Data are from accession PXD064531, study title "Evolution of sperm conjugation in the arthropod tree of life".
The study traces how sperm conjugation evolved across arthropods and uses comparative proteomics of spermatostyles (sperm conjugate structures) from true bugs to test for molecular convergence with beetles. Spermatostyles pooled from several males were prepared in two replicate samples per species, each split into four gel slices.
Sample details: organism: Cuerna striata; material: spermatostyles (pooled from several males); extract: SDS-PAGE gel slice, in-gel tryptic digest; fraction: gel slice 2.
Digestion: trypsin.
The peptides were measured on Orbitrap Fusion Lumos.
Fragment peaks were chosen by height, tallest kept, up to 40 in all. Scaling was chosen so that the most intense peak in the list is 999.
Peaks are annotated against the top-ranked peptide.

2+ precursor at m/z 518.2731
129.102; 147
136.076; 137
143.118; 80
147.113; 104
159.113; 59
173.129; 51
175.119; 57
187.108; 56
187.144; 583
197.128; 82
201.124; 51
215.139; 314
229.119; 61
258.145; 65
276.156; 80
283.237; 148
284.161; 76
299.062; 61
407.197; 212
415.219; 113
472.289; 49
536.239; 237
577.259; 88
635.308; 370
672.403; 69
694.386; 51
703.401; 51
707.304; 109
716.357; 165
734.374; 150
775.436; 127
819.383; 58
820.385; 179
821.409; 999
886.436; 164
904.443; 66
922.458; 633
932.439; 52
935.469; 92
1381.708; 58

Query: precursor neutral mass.
Evaluating 2 × (m/z − 1.00728) gives 1034.532 Da.

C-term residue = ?
It is lysine (K).

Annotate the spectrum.
y1 (147.113), y2 (276.156), y3 (407.197), y4 (536.239), y5 (635.308), y6 (734.374), y7 (821.409), y8 (922.458), b2 (215.139), y1-H2O (129.102), y2-H2O (258.145), y8-H2O (904.443), b2-H2O (197.128), b3-H2O (284.161), a2 (187.144), SV-CO internal (159.113), SV internal (187.108), VE-CO internal (201.124), VE internal (229.119), SVVE internal (415.219)

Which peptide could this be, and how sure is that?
{"ITSVVEMEK": "99%"}

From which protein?
PLAT domain-containing protein (g.19233, A0A1B6GEY0, Cuerna arida), residues 1750 to 1758.

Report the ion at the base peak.
The peak at m/z 821.409 comes from y7, that is, the last 7 residues (SVVEMEK), charge 1+.

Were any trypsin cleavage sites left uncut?
Zero.